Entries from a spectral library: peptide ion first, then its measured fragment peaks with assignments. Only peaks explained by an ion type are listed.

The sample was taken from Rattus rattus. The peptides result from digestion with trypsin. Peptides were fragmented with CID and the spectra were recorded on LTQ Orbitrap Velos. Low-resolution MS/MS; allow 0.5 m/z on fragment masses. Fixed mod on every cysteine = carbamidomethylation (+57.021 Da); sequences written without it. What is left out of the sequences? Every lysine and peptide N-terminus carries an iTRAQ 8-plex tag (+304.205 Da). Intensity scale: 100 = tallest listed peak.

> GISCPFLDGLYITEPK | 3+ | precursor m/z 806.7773
> 451.29 [4] (y1)
> 475.36 [7] (b2)
> 530.31 [4] (y2-H2O)
> 548.36 [100] (y2)
> 549.36 [19] (y2 iso1)
> 562.45 [2] (b3)
> 626.51 [18] (b9++)
> 659.48 [8] (y3-H2O)
> 673.93 [2] (b10-H2O++)
> 677.48 [13] (y3)
> 678.58 [2] (y3 iso1)
> 683.11 [31] (b10++)
> 722.46 [6] (b4)
> 755.59 [2] (b11-H2O++)
> 764.66 [38] (b11++)
> 778.51 [36] (y4)
> 779.61 [12] (y4 iso1)
> 821.21 [28] (b12++)
> 862.77 [24] (b13-H2O++)
> 871.77 [16] (b13++)
> 891.59 [14] (y5)
> 892.63 [5] (y5 iso1)
> 927.25 [39] (b14-H2O++)
> 936.21 [12] (b14++)
> 966.54 [4] (b6)
> 967.62 [2] (b6 iso1)
> 1054.68 [6] (y6)
> 1055.64 [4] (y6 iso1)
> 1079.70 [4] (b7)
> 1080.62 [2] (b7 iso1)
> 1194.68 [3] (b8)
> 1251.64 [6] (b9)
> 1252.64 [3] (b9 iso1)
> 1364.72 [13] (b10)
> 1365.68 [7] (b10 iso1)
> 1527.82 [3] (b11)
> 1528.72 [3] (b11 iso1)
Confidence in the match: firm

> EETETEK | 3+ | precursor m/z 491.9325
> 226.27 [6] (y1++)
> 341.40 [13] (y3++)
> 388.33 [17] (b4-H2O++)
> 434.29 [27] (b1)
> 438.87 [16] (b5-H2O++)
> 451.36 [100] (y1)
> 452.37 [18] (y1 iso1)
> 503.41 [22] (b6-H2O++)
> 563.36 [35] (b2)
> 564.41 [8] (b2 iso1)
> 580.40 [31] (y2)
> 581.40 [7] (y2 iso1)
> 646.39 [7] (b3-H2O)
> 664.45 [13] (b3 or y3-NH3)
> 681.44 [19] (y3)
Confidence in the match: firm

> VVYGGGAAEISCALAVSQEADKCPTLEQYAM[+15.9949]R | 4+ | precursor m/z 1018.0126
> 404.33 [12] (b1)
> 503.35 [13] (b2)
> 554.99 [12] (b9++)
> 655.06 [13] (b11++)
> 666.48 [9] (b3)
> 684.38 [6] (y5)
> 770.60 [18] (b13++)
> 813.43 [18] (y6)
> 814.49 [7] (y6 iso1)
> 827.18 [26] (b14++)
> 858.92 [10] (y11++)
> 862.68 [29] (b15++)
> 908.56 [17] (b7)
> 912.38 [16] (b16++)
> 916.65 [21] (y12++)
> 952.20 [20] (y13++)
> 955.50 [6] (b17++)
> 979.52 [16] (b8)
> 980.59 [10] (b8 iso1)
> 1080.68 [20] (y15++ or a9)
> 1084.31 [9] (b19++)
> 1108.62 [30] (b9)
> 1109.62 [16] (b9 iso1)
> 1123.95 [33] (y16++)
> 1124.61 [100] (y9)
> 1125.58 [46] (y9 iso1)
> 1173.87 [39] (y17++)
> 1208.96 [16] (y18++)
> 1221.69 [25] (b10)
> 1222.64 [16] (b10 iso1)
> 1284.42 [42] (y10)
> 1285.42 [26] (y10 iso1)
> 1393.59 [11] (b22++)
> 1424.93 [11] (y22++)
> 1473.55 [9] (b23++)
> 1723.92 [7] (b15)
> 1823.01 [12] (b16)
> 1823.99 [10] (b16 iso1)
Confidence in the match: firm

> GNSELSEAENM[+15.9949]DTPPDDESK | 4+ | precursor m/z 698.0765
> 362.39 [6] (b1)
> 451.36 [46] (y1)
> 452.35 [7] (y1 iso1)
> 476.40 [11] (b2)
> 538.37 [58] (y2)
> 539.39 [12] (y2 iso1)
> 546.43 [100] (y7++ or b3-NH3)
> 563.38 [7] (b3)
> 654.60 [13] (y9++)
> 667.59 [12] (y3)
> 742.29 [10] (b11++)
> 787.57 [9] (b5-H2O)
> 805.59 [29] (b5)
> 806.45 [8] (b5 iso1)
> 850.19 [100] (b13++)
> 885.16 [19] (y13++)
> 892.62 [7] (b6)
> 994.56 [7] (y6)
> 995.51 [5] (y6 iso1)
> 1021.56 [13] (b7)
> 1022.67 [5] (b7 iso1)
> 1091.68 [8] (y7)
> 1092.72 [10] (b8)
Confidence in the match: firm